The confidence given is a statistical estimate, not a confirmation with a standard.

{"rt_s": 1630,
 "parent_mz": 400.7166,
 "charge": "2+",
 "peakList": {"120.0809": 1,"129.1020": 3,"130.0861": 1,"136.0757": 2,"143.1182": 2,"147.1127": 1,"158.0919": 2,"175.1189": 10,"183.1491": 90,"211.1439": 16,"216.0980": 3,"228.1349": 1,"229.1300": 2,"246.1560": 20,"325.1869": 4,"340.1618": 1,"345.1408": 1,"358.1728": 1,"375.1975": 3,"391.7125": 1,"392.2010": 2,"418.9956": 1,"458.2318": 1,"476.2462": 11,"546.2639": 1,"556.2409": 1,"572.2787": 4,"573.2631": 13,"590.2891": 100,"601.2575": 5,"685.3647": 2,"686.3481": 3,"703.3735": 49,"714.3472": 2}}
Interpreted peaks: y1 = 175.1189 | y2 = 246.1560 | y3 = 375.1975 | y4 = 476.2462 | y5 = 590.2891 | y6 = 703.3735 | b2 = 211.1439 | b3 = 325.1869 | y1-NH3 = 158.0919 | y2-NH3 = 229.1300 | y3-NH3 = 358.1728 | y4-H2O = 458.2318 | y5-H2O = 572.2787 | y5-NH3 = 573.2631 | y6-H2O = 685.3647 | y6-NH3 = 686.3481 | a2 = 183.1491 | prec-H2O^2 = 391.7125 | prec-NH3^2 = 392.2010 | int. NT = 216.0980 | int. IN = 228.1349 | int. NTE = 345.1408
Peptide candidates:
#1 PINTEAR, probability 0.99
Chemical formula: C33H57N11O12; Calculated mass: 799.4188 Da; Intensity explained: 94%; Bond coverage: 6 of 6; Protein's organism: Dicentrarchus labrax; Observed mass: 799.419 Da; Order not shown by the fragments: none

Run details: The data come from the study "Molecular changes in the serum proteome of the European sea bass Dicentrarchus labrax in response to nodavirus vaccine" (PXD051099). The biological material was derived from Dicentrarchus labrax. The sample: material: blood serum. Peptides were generated by digestion with trypsin. Data were collected on Orbitrap Exploris 480.